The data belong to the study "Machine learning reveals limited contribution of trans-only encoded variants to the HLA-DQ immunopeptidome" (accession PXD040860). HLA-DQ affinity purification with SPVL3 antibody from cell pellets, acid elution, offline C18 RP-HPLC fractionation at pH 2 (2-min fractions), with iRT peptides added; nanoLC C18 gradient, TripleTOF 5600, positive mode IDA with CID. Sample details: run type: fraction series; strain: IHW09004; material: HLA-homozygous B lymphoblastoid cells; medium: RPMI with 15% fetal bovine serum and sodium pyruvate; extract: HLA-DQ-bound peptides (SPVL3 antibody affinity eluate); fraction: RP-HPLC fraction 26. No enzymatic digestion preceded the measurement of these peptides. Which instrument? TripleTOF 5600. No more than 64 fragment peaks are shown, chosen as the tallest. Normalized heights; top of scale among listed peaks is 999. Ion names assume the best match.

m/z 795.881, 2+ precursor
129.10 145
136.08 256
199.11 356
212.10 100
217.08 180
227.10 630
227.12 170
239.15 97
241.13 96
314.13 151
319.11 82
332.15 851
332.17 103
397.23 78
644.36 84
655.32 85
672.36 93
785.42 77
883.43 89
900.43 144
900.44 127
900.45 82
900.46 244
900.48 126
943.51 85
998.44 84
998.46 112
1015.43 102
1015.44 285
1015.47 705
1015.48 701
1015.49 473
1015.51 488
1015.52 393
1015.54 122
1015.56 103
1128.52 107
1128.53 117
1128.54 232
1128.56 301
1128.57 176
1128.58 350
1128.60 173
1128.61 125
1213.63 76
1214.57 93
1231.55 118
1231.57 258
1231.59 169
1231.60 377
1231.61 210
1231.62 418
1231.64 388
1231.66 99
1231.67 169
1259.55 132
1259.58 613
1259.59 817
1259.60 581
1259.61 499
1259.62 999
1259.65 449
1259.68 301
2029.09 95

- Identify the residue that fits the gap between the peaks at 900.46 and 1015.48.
  The match is aspartate (D): gap 115.02, residue mass 115.03.

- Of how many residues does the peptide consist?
  Number of residues: 13.

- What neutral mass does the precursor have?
  First m/z − 1.00728, then × 2: 1589.747 Da.

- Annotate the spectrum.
  332.15,y3
900.46,b7
1015.48,b8
1128.57,b9
1259.61,b10
217.08,y2-H2O
655.32,b5-NH3
883.43,b7-NH3
998.46,b8-NH3
1231.61,a10

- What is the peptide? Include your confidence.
  * RELSWLDDLMPES - 0.99